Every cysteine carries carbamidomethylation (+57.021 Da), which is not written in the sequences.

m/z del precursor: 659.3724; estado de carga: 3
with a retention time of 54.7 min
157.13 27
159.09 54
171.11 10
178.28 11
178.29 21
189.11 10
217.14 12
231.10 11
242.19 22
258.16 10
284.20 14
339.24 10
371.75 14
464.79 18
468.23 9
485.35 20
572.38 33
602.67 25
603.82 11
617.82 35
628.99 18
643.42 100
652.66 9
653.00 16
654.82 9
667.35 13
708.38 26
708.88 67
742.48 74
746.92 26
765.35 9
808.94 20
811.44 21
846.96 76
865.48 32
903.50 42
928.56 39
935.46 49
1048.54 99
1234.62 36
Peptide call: GLIAEHQGELWVASPLKK
Confidence in the match: 0.99
Other contenders: nothing close
Mods: none
Intensity explained: 72%
Bonds covered: 10 of 17
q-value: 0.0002
Protein: Nitrite reductase (NADH) small subunit (nirD, P0A9I9)
Taxon: Escherichia coli
Fragment annotation: 159.09 = immonium W; 171.11 = b(2); 242.19 = int. LK; 284.20 = b(3); 339.24 = int. PLK; 371.75 = y(7) 2+; 464.79 = y(8) 2+; 468.23 = b(9) 2+; 485.35 = y(4); 572.38 = y(5); 602.67 = y(16) 3+; 617.82 = b(11) 2+; 643.42 = y(6); 667.35 = b(12) 2+; 742.48 = y(7); 746.92 = y(13) 2+; 811.44 = y(14) 2+; 846.96 = y(15) 2+; 903.50 = y(16) 2+; 928.56 = y(8); 935.46 = b(9); 1048.54 = b(10); 1234.62 = b(11)

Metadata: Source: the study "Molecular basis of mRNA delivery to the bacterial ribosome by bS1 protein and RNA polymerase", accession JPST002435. Organism(s): Escherichia coli. Experimental condition: fraction: peptide SEC fraction 9. Digestion: trypsin. How were the spectra acquired? On Orbitrap Fusion Lumos, using HCD.